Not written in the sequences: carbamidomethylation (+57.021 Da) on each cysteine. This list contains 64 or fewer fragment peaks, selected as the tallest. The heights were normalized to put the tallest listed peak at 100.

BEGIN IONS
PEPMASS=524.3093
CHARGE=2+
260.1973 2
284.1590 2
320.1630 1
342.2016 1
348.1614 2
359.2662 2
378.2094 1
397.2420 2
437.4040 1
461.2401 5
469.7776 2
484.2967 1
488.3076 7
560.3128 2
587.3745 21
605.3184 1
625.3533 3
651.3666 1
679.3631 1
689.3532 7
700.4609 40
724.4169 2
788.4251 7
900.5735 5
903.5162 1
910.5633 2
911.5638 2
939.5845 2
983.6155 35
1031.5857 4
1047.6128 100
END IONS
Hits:
1. M(ox)K(lac)LVEVIK: highly likely
Modified residues: oxidation on M1 and lactylation on K2
Formula: C47H86N10O14S
Explained intensity: 79%
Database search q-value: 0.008
Protein: Hydroxyacyl-coenzyme A dehydrogenase, mitochondrial (Hadh, Q61425)
Protein's organism: Mus musculus
Marked peaks: y2 260.1973; b2-CH4SO 284.1590; a2 320.1630; internal LVE 342.2016; b2 348.1614; y3 359.2662; b3-CH4SO 397.2420; b3 461.2401; y4 488.3076; b4 560.3128; y5 587.3745; b5-CH4SO 625.3533; b5 689.3532; y6 700.4609; b6 788.4251; y7 900.5735; prec 1047.6128

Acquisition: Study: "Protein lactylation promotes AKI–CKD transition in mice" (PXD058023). The sample was taken from Mus musculus. The sample: material: kidney. Proteolysis was carried out with trypsin. Acquisition was done on timsTOF Pro. The peak lists were processed by MaxQuant, which moves fragments of known charge to their 1+ m/z.